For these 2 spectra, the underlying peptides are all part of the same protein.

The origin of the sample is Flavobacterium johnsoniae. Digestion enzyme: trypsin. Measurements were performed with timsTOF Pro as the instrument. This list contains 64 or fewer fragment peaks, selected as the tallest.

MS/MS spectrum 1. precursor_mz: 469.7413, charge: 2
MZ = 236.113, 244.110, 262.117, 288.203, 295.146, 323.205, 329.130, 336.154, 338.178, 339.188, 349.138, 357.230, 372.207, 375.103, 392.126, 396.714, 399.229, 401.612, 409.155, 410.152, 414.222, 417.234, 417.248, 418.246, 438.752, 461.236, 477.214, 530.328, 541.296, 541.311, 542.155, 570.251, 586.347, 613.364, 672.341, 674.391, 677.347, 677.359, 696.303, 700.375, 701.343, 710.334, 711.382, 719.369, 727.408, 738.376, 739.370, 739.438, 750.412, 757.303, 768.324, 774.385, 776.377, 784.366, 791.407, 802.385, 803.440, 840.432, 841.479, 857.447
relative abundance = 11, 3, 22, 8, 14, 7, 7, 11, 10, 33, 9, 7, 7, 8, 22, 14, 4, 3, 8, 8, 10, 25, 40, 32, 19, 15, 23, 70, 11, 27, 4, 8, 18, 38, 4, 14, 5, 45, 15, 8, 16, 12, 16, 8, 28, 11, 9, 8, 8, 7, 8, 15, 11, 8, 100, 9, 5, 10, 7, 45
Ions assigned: b(2)-H2O (244.11), b(2) (262.12), y(2) (288.20), y(5)(2+) (339.19), b(3)-NH3 (392.13), y(3)-H2O (399.23), b(3) (409.16), y(3) (417.25), parent-NH3(2+) (461.24), y(4) (530.33), y(5)-CH4SO (613.36), y(5) (677.36), y(6)-CH4SO (727.41), y(6)-NH3 (774.39), y(6) (791.41)
Likeliest peptide: FNM(+15.99)IEIR
Match probability: 99%

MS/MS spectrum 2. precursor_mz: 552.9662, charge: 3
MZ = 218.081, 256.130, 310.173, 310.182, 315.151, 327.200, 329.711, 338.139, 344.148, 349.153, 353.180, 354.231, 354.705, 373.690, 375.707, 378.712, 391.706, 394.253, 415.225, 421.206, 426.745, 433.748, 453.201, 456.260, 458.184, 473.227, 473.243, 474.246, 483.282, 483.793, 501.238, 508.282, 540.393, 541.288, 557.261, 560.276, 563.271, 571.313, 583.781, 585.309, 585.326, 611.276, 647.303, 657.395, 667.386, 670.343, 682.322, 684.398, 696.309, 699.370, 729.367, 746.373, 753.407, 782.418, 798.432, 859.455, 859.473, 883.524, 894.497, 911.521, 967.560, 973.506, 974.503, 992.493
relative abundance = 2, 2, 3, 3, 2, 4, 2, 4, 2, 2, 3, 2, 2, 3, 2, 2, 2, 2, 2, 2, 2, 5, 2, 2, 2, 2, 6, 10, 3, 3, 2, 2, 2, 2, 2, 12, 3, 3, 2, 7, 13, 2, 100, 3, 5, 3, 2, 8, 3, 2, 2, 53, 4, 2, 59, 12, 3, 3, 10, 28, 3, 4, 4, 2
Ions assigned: y(2) (310.17), y(5)-H2O(2+) (315.15), int. VNL (327.20), int. VDE (344.15), y(6)(2+) (373.69), b(8)(2+) (456.26), y(3) (473.24), y(4) (560.28), b(5) (585.33), y(5) (647.30), b(6) (684.40), y(6) (746.37), b(7) (798.43), y(7) (859.46), a(8) (883.52), b(8)-NH3 (894.50), b(8) (911.52), y(8) (973.51), y(8) 13C (974.50)
Likeliest peptide: LKVDEVNLVSSYYK
Match probability: 99%

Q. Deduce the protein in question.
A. DUF3570 domain-containing protein (SAMN05444388_12510, A0A1M5W928).

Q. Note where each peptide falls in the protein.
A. LKVDEVNLVSSYYK (32-45), FNMIEIR (364-370).

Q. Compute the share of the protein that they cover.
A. 5%, that is 21 of 392 residues.